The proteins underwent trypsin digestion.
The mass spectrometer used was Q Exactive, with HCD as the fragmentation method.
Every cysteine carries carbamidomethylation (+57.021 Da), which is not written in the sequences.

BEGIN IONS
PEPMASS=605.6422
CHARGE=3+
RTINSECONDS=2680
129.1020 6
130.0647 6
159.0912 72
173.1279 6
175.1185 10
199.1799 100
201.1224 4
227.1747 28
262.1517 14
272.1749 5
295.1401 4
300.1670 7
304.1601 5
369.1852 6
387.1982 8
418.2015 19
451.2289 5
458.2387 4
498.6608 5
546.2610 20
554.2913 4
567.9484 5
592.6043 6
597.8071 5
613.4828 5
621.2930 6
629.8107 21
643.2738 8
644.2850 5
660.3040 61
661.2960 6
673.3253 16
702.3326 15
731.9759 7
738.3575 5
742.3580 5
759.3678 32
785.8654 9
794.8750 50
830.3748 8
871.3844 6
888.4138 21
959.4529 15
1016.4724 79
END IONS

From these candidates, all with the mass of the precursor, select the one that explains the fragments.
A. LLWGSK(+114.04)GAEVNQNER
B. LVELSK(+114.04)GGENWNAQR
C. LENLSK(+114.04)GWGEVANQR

A

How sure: high
Annotated peaks: 199.1799 a2; 1016.4724 y9; 159.0912 imm. W; 660.3040 y5; 794.8750 y13++; 759.3678 y6; 227.1747 b2; 629.8107 y10++; 888.4138 y7; 546.2610 y4; 418.2015 y3; 673.3253 y11++; 959.4529 y8; 175.1185 y1; 785.8654 y13-H2O++; 387.1982 int GSK(+114.04); 643.2738 y5-NH3; 300.1670 int LW; 369.1852 int GSK(+114.04)-H2O; 621.2930 y10-NH3++; 871.3844 y7-NH3; 304.1601 y2; 567.9484 y14+++; 272.1749 int LW-CO